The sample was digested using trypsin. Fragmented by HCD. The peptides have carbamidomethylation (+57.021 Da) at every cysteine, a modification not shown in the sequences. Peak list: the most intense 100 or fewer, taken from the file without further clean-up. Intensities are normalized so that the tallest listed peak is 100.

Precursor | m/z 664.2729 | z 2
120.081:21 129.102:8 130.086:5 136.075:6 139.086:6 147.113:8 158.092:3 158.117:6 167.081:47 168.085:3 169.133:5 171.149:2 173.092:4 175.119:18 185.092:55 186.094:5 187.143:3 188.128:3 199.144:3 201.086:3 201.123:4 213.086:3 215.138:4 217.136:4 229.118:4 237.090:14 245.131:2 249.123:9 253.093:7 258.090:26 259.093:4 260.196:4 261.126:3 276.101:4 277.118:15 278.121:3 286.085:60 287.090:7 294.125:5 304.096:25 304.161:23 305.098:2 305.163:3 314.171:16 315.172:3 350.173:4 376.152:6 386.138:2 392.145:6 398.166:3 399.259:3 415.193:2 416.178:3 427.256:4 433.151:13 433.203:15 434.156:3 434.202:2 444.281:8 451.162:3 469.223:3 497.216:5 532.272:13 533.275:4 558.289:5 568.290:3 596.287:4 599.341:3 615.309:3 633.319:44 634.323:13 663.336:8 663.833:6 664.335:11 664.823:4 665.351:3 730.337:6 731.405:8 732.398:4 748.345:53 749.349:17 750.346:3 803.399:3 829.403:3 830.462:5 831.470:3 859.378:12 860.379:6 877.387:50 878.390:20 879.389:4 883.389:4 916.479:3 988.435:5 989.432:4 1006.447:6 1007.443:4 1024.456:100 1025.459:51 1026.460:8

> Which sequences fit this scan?
1) [Carbamyl]-EMFEDTVEER	99%

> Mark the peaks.
| m/z | ion |
|---|---|
| 1024.456 | y8 |
| 286.085 | b2-H2O |
| 748.345 | y6 |
| 1025.459 | y8 iso1 |
| 877.387 | y7 |
| 633.319 | y5 |
| 304.096 | b2 |
| 304.161 | y2 |
| 120.081 | F immonium |
| 878.390 | y7 iso1 |
| 175.119 | y1 |
| 749.349 | y6 iso1 |
| 433.203 | y3 |
| 277.118 | int. FE |
| 532.272 | y4 |
| 433.151 | b3-H2O |
| 634.323 | y5 iso1 |
| 859.378 | y7-H2O |
| 249.123 | int. FE-CO |
| 1026.460 | y8 iso2 |
| 287.090 | b2-H2O iso1 |
| 1006.447 | y8-H2O |
| 730.337 | y6-H2O |
| 392.145 | int. FED |
| 860.379 | y7-H2O iso1 |
| 1007.443 | y8-H2O iso1 |
| 201.123 | int. TV |
| 259.093 | int. EE |
| 229.118 | int. VE |
| 276.101 | a2 |
| 879.389 | y7 iso2 |
| 533.275 | y4 iso1 |
| 158.092 | y1-NH3 |
| 305.163 | y2 iso1 |
| 278.121 | int. FE iso1 |
| 451.162 | b3 |
| 434.156 | b3-H2O iso1 |
| 750.346 | y6 iso2 |
| 615.309 | y5-H2O |
| 416.178 | y3-NH3 |
| 415.193 | y3-H2O |
| 305.098 | b2 iso1 |

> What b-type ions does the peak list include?
b2 and b3.

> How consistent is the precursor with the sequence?
The expected m/z is 664.2772, making the error -6.4 ppm.